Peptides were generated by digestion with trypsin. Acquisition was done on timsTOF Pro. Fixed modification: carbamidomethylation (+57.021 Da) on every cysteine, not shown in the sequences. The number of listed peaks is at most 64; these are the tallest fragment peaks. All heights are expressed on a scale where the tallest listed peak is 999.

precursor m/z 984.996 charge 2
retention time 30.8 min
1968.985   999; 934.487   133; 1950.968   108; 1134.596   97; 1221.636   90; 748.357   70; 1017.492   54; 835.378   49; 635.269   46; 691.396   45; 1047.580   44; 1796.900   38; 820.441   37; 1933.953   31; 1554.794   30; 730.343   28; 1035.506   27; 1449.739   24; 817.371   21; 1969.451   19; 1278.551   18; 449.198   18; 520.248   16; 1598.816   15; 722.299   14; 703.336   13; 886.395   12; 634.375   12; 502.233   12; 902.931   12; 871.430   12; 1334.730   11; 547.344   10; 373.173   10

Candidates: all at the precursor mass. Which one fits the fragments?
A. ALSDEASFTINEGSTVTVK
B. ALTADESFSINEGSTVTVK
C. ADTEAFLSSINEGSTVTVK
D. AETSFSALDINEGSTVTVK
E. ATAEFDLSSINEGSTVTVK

Option E. b and y ions matched to peaks: 7 for A, 9 for B, 13 for C, 7 for D and 17 for E.

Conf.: very strong
Labelled peaks: y5 (547.344), y6 (634.375), y7 (691.396), y8 (820.441), y9 (934.487), y10 (1047.580), y11 (1134.596), y12 (1221.636), y13 (1334.730), y14 (1449.739), y17 (1796.900), b4 (373.173), b5 (520.248), b6 (635.269), b7 (748.357), b8 (835.378), b10 (1035.506), b5-H2O (502.233), b7-H2O (730.343), b8-H2O (817.371), b10-H2O (1017.492), parent (1968.985)